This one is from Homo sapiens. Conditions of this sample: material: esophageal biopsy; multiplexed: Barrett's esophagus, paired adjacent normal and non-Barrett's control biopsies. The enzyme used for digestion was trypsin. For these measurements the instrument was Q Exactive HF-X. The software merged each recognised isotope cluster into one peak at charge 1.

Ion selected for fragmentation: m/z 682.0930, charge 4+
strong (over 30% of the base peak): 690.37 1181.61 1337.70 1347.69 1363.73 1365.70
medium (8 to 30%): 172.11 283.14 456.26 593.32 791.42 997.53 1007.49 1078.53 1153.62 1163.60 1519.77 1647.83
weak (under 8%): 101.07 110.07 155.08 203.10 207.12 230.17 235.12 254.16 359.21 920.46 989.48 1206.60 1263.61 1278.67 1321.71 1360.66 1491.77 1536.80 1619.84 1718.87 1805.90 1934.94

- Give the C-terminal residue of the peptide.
  S = serine.

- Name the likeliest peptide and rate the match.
  (tmt)-EPRPNSSPSPSPGQASETPHPRPS
Probability correct: 0.99

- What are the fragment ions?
  101.07 (immonium Q), 110.07 (immonium H), 155.08 (internal PG), 203.10 (y2), 207.12 (internal PH-CO), 230.17 (whole tag), 235.12 (internal PH), 254.16 (internal PR), 283.14 (internal PGQ), 359.21 (b1), 593.32 (y5), 690.37 (y6), 791.42 (y7), 920.46 (y8), 989.48 (y9-H2O), 997.53 (b7), 1007.49 (y9), 1078.53 (y10), 1153.62 (a9), 1163.60 (b9-H2O), 1181.61 (b9), 1206.60 (y11), 1263.61 (y12), 1278.67 (b10), 1337.70 (a11), 1347.69 (b11-H2O), 1360.66 (y13), 1365.70 (b11), 1491.77 (a13), 1519.77 (b13), 1619.84 (a14), 1647.83 (b14), 1718.87 (b15), 1805.90 (b16), 1934.94 (b17)

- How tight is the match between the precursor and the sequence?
  Computed m/z 682.0927, giving +0.4 ppm error.